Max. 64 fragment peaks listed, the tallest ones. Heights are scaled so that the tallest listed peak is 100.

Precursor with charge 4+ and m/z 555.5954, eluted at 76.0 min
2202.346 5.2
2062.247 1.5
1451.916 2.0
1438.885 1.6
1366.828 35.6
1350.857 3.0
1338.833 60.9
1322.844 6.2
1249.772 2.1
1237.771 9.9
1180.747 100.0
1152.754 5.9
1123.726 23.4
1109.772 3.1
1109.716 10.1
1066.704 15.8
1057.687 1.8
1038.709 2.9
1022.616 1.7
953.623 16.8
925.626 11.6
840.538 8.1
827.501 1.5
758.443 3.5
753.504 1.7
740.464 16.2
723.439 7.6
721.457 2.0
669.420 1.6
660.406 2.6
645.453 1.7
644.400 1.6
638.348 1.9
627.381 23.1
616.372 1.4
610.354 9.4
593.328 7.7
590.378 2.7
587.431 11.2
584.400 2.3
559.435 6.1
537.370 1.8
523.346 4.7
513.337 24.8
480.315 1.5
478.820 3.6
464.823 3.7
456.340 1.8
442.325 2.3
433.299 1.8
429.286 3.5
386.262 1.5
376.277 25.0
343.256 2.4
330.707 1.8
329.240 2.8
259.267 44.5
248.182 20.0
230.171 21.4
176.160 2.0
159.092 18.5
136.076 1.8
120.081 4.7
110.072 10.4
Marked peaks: y1 +K[TMT6plex] at 376.277 | y2 +H at 513.337 | y3 +N at 627.381 | y4 +I at 740.464 | b1 +[TMT6plex]-K[TMT6plex] at 587.431 | b3^2 +PS at 386.262 | b4 +S[Dehydrated] at 840.538 | b5 +I at 953.623 | b6 +L at 1066.704 | b7 +G at 1123.726 | b8 +G at 1180.747 | b9 +W at 1366.828 | y3-NH3 at 610.354 | y4-NH3 at 723.439 | b3-H2O at 753.504 | a1 at 559.435 | a5 at 925.626 | a6 at 1038.709 | a8 at 1152.754 | a9 at 1338.833 | immonium H at 110.072 | immonium W at 159.092 | whole tag at 230.171
Best match: [TMT6plex]-K[TMT6plex]PSS[Dehydrated]ILGGWIINHK[TMT6plex], 75%; [TMT6plex]-K[TMT6plex]PS[Dehydrated]SILGGWIINHK[TMT6plex], 10%
Same sequence; the site is what is uncertain.
Source protein: Spore coat protein E (cotE, P14016) | Residues: 31-44

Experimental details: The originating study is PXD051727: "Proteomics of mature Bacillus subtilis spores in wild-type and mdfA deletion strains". Source organism: Bacillus subtilis PY79. Recorded for this sample: strain: PY79; material: mature spores; extract: high pH reversed-phase peptide fraction; fraction: 8. The protease used was trypsin. Instrument = Orbitrap Fusion.